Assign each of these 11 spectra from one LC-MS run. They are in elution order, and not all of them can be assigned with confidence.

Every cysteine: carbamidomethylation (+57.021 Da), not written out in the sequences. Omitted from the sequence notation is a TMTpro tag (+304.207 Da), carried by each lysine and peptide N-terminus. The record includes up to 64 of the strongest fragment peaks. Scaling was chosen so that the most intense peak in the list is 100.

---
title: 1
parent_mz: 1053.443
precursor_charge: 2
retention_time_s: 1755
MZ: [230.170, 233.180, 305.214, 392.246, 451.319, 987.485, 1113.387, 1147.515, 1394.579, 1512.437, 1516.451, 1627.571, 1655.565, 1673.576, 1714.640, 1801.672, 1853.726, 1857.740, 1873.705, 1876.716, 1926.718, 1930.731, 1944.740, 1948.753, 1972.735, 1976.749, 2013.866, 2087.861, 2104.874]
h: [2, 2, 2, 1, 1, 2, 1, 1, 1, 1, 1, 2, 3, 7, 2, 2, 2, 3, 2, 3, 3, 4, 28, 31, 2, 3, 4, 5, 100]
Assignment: SCCSCCPAGCEK + a sodium ion in place of a proton (+21.982 Da) (site open), probability 40%
Interpreted peaks: 305.214: intact tag, 392.246: b1, 451.319: y1, 987.485: y6, 1147.515: y7, 1394.579: y9, 1627.571: a11, 1655.565: b11, 1714.640: y11

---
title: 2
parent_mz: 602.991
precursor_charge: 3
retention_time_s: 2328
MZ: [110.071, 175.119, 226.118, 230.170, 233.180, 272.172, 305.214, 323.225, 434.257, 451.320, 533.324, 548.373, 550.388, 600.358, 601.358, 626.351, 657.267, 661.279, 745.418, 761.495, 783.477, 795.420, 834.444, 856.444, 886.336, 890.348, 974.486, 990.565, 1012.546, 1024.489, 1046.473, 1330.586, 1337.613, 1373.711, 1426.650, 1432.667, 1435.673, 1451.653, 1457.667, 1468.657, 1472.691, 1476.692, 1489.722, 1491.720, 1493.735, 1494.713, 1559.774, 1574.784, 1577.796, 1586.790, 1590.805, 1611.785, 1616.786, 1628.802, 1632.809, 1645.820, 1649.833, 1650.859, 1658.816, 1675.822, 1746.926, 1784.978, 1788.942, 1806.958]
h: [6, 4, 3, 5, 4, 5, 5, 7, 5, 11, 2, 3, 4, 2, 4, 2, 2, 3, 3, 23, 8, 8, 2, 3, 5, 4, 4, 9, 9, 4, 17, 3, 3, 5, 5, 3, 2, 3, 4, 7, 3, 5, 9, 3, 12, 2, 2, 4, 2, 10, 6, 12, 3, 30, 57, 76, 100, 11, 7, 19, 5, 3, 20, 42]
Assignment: EVFDNDGKPR, carrying a sodium ion in place of a proton (+21.982 Da) at an undetermined site, probability 40%
Interpreted peaks: 175.119: y1, 272.172: y2, 305.214: intact tag, 434.257: b1, 533.324: b2, 761.495: y4, 990.565: y6, 1046.473: b6, 1373.711: y9, 1806.958: parent

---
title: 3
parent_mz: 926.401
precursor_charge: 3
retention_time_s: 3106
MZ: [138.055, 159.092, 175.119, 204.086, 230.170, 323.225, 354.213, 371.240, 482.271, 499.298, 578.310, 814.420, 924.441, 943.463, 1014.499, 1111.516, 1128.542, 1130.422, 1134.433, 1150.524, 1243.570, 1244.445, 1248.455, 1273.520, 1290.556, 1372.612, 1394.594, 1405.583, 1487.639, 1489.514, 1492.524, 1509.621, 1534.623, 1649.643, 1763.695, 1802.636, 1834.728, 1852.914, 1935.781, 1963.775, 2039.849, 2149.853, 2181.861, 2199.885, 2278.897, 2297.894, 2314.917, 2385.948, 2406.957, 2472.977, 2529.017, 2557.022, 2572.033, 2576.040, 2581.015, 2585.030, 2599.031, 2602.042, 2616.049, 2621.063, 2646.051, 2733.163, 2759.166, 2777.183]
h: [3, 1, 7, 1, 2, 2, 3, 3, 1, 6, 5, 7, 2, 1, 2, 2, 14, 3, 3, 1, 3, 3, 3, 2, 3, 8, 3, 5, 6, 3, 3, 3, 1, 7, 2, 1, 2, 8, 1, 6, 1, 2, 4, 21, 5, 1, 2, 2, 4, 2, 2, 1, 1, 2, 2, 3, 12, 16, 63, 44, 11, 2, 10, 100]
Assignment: SADCSVQTDDEDNAEWEQPVR, carrying a sodium ion in place of a proton (+21.982 Da) at an undetermined site, probability 90%
Interpreted peaks: 159.092: imm. W, 175.119: y1, 354.213: y3-NH3, 371.240: y3, 482.271: y4-NH3, 499.298: y4, 578.310: b3, 814.420: y6, 924.441: b6, 943.463: y7, 1014.499: y8, 1111.516: y9-NH3, 1128.542: y9, 1243.570: y10, 1273.520: b9-NH3, 1290.556: b9, 1372.612: y11, 1405.583: b10, 1487.639: y12, 1534.623: b11, 1649.643: b12, 1763.695: b13, 1834.728: b14, 1935.781: y16-NH3, 1963.775: b15, 2039.849: y17, 2149.853: b16, 2181.861: y18-H2O, 2199.885: y18, 2278.897: b17, 2297.894: y19-NH3, 2314.917: y19, 2385.948: y20, 2406.957: b18, 2777.183: parent

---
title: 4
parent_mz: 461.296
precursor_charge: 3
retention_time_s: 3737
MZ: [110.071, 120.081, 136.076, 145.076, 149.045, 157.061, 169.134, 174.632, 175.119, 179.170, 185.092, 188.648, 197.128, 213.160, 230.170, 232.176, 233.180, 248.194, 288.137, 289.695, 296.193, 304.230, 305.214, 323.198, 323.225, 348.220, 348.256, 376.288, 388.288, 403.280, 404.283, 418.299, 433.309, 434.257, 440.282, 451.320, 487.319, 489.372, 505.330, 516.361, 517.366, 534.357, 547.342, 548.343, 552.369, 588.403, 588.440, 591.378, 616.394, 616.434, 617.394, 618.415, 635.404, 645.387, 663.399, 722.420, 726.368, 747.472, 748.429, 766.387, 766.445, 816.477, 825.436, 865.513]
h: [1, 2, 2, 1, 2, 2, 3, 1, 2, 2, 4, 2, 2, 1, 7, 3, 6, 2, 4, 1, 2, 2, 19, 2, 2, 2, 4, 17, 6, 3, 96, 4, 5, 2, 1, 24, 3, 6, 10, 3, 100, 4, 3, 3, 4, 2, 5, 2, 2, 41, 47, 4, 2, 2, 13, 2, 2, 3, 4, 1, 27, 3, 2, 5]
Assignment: VIVMT(-18.01)TK, probability 80% / VIVMTT(-18.01)K, probability 10%
Interpreted peaks under the best match: 185.092: int T(-18.01)T, 213.160: int IV, 305.214: intact tag, 376.288: a1, 404.283: b1, 433.309: y1-H2O, 451.320: y1, 489.372: a2, 517.366: b2, 534.357: y2-H2O, 552.369: y2, 588.440: a3, 616.434: b3, 617.394: y3-H2O, 635.404: y3, 747.472: b4, 748.429: y4-H2O, 766.445: y4, 865.513: y5

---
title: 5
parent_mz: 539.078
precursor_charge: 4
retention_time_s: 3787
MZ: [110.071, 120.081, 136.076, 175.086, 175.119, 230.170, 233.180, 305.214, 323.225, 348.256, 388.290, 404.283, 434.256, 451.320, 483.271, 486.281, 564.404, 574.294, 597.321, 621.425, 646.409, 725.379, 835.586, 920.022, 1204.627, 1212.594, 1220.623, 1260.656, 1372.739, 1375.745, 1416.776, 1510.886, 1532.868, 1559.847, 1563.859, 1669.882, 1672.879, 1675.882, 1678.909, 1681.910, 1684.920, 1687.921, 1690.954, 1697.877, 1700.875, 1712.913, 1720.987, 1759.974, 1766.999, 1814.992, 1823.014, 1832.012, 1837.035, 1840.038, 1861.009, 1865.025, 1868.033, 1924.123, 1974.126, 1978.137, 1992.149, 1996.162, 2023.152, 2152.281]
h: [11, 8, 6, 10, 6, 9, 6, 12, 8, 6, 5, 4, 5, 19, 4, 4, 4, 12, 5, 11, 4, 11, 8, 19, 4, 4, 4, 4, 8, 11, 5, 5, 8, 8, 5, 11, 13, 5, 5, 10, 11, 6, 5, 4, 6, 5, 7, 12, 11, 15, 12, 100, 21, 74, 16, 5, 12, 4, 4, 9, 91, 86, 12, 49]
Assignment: KVINAFNDGLK with a sodium ion in place of a proton (+21.982 Da); the site is not settled, probability 40%
Interpreted peaks: 120.081: imm. F, 305.214: intact tag, 451.320: y1, 564.404: y2, 621.425: y3, 1204.627: y8, 1416.776: y10, 1532.868: b8

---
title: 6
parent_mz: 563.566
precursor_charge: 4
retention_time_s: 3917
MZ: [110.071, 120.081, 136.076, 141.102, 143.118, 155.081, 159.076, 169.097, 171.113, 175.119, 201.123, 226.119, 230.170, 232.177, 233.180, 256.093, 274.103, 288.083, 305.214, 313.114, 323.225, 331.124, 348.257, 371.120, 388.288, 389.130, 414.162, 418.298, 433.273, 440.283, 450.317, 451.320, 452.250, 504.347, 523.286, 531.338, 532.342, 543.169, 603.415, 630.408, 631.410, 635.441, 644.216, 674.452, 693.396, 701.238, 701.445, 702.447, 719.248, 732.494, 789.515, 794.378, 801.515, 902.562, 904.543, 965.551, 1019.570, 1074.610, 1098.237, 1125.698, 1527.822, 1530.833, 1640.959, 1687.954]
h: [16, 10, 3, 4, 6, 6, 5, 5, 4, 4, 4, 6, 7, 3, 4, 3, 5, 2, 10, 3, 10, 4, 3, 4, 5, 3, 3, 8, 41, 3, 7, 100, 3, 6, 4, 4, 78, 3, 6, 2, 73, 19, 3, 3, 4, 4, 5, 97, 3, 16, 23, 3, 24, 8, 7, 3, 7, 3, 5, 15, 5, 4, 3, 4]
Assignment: QVVAVTGDGTN(+0.98)DGPALK, probability 98%
Modifications: deamidation on N11
Cleavages seen: 13 of 16
Interpreted peaks: 141.102: int PA-CO, 143.118: int VA-CO, 155.081: int GP, 159.076: int TG, 169.097: int PA, 171.113: int VA, 201.123: int VT, 226.119: int GPA, 256.093: int TGD-H2O, 274.103: int TGD, 288.083: int N(+0.98)DG, 305.214: intact tag, 331.124: int TGDG, 389.130: int DGTN(+0.98), 433.273: b1, 451.320: y1, 504.347: a2, 532.342: b2, 603.415: a3, 631.410: b3, 635.441: y3, 674.452: a4, 702.447: b4, 732.494: y4, 789.515: y5, 801.515: b5, 902.562: b6, 904.543: y6, 1019.570: y7, 1074.610: b8

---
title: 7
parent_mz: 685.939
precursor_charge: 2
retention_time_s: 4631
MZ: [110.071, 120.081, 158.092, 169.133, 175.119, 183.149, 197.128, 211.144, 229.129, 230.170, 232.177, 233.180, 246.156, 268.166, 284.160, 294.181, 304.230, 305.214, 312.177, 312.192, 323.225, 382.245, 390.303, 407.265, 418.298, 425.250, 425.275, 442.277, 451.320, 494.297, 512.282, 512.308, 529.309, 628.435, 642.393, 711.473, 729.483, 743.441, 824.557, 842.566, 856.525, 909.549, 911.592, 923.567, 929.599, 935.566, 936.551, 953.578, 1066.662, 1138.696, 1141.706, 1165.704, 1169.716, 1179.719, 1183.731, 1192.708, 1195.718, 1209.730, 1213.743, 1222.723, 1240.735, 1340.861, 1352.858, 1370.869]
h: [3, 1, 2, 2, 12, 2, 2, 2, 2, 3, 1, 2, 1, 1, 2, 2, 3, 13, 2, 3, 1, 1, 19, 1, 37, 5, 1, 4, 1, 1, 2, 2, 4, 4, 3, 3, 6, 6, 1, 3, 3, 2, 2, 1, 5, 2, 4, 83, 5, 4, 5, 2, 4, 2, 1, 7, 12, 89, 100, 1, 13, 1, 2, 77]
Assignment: LPLTISPVAR, probability 99%
Modifications: only the fixed ones
Cleavages seen: 8 of 9
Interpreted peaks: 158.092: y1-NH3, 175.119: y1, 229.129: y2-NH3, 246.156: y2, 268.166: int PVA, 284.160: int SPV, 294.181: int PLT-H2O, 305.214: intact tag, 312.192: int PLT, 390.303: a1, 418.298: b1, 425.250: y4-NH3, 425.275: int PLTI, 442.277: y4, 512.282: y5-NH3, 512.308: int PLTIS, 529.309: y5, 628.435: b3, 642.393: y6, 711.473: b4-H2O, 729.483: b4, 743.441: y7, 824.557: b5-H2O, 842.566: b5, 856.525: y8, 911.592: b6-H2O, 929.599: b6, 935.566: y9-H2O, 936.551: y9-NH3, 953.578: y9, 1370.869: parent

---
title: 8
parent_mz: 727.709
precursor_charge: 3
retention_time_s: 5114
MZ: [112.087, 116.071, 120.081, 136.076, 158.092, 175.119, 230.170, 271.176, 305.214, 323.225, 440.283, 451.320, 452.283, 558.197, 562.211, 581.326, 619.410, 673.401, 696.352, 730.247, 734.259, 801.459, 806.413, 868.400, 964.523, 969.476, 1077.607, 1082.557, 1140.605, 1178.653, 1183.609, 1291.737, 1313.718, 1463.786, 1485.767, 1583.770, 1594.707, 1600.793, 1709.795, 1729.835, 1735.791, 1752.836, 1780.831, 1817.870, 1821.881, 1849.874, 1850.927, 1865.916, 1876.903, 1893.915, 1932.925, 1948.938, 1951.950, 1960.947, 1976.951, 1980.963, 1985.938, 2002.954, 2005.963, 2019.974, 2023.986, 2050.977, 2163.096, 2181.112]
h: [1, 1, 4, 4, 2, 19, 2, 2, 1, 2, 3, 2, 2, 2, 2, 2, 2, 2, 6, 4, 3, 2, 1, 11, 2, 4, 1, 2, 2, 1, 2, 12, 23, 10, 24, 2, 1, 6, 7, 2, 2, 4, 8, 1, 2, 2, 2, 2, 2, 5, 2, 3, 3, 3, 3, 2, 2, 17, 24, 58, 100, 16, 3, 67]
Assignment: FEDGDLTLYQSNAILR plus a sodium ion in place of a proton (+21.982 Da), site not determined, probability 90%
Interpreted peaks: 112.087: imm. R-NH3, 120.081: imm. F, 136.076: imm. Y, 158.092: y1-NH3, 175.119: y1, 271.176: y2-NH3, 305.214: intact tag, 452.283: b1, 581.326: b2, 673.401: y6, 696.352: b3, 801.459: y7, 964.523: y8, 1077.607: y9, 1178.653: y10, 1291.737: y11, 1485.767: y13, 1583.770: y14-NH3, 1600.793: y14, 1709.795: b12, 1729.835: y15, 1752.836: a13, 1780.831: b13, 1865.916: a14, 1876.903: b14-NH3, 1893.915: b14, 2181.112: parent

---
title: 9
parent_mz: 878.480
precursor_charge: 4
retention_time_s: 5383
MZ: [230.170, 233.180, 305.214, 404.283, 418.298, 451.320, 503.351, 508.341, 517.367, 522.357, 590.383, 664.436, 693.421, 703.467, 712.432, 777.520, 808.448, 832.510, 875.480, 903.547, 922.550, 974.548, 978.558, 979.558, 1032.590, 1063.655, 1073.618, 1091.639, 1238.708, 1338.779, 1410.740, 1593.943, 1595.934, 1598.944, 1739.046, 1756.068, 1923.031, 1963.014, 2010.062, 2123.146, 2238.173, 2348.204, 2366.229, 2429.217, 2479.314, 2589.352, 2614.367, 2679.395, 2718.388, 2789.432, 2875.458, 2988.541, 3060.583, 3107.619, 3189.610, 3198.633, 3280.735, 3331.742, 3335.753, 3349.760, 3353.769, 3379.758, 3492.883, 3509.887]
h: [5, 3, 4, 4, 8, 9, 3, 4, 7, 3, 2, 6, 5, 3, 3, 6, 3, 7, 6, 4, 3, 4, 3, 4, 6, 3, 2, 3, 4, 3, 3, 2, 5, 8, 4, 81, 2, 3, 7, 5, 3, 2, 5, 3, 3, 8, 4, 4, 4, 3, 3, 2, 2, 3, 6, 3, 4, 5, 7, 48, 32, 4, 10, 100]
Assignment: VVSLEAELQDISSQESKDEASLAK and a sodium ion in place of a proton (+21.982 Da), position not fixed by the fragments, probability 90%
Interpreted peaks: 305.214: intact tag, 404.283: b1, 451.320: y1, 503.351: b2, 522.357: y2, 590.383: b3, 703.467: b4, 832.510: b5, 903.547: b6, 922.550: y6, 1032.590: b7, 1923.031: y12, 2010.062: y13, 2123.146: y14, 2238.173: y15, 2348.204: y16-H2O, 2366.229: y16, 2479.314: y17, 2589.352: b18, 2679.395: y19, 2718.388: b19, 2789.432: b20, 3060.583: b23, 3107.619: y23

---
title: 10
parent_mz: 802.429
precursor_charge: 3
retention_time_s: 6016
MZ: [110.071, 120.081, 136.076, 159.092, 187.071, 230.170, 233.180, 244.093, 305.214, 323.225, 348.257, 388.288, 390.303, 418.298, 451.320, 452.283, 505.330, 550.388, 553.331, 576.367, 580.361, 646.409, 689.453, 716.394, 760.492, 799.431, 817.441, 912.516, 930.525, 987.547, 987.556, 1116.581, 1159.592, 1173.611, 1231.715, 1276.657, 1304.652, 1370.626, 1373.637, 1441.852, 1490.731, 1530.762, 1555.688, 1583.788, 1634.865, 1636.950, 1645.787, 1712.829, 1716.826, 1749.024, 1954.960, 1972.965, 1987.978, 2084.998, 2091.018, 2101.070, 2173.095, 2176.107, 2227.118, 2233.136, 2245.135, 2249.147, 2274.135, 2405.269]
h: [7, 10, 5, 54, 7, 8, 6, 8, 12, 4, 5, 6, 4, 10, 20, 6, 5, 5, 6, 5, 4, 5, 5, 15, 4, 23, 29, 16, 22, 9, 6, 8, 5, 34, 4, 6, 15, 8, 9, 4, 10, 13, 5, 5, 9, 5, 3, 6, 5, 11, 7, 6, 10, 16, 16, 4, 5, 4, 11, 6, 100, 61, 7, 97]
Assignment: LSALADLEEWEELEK and a sodium ion in place of a proton (+21.982 Da), position not fixed by the fragments, probability 90%
Interpreted peaks: 159.092: imm. W, 305.214: intact tag, 390.303: a1, 418.298: b1, 451.320: y1, 505.330: b2, 576.367: b3, 580.361: y2, 689.453: b4, 760.492: b5, 1159.592: y6, 1530.762: y9, 1583.788: b11, 1645.787: y10, 1712.829: b12, 1716.826: y11, 1954.960: b14, 1987.978: y14, 2405.269: parent

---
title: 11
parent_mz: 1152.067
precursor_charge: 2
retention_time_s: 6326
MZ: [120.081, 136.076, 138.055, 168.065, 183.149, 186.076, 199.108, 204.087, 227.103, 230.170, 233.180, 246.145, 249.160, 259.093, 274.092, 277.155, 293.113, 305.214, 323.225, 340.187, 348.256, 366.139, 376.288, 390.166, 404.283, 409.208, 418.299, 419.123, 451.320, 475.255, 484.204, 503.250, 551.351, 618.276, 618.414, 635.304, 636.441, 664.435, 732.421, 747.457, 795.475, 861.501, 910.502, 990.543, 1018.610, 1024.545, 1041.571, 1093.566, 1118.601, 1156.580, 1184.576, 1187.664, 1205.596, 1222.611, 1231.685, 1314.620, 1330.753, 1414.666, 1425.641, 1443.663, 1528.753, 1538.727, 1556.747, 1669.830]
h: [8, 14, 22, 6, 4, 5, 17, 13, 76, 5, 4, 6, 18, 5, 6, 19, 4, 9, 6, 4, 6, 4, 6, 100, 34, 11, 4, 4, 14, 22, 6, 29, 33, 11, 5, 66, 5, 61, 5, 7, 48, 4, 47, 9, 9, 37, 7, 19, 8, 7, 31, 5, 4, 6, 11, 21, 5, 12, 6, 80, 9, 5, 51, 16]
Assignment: VFIMDNCEELIPEYLN, probability 99%
Modifications: only the fixed ones
Cleavages seen: 10 of 15
Interpreted peaks: 120.081: imm. F, 136.076: imm. Y, 246.145: y2, 305.214: intact tag, 340.187: int IPE, 376.288: a1, 390.166: int PEY, 404.283: b1, 409.208: y3, 419.123: int CEE, 503.250: int IPEY, 551.351: b2, 618.276: y5-NH3, 635.304: y5, 636.441: a3, 664.435: b3, 795.475: b4, 910.502: b5, 1024.545: b6, 1156.580: a7, 1184.576: b7, 1425.641: b9-NH3, 1538.727: b10-NH3

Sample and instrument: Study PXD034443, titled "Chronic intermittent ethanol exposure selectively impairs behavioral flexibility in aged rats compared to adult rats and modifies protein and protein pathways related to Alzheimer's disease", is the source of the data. The sample was taken from Rattus norvegicus. Cleavage enzyme: trypsin. Tandem mass spectra were obtained on Q Exactive HF.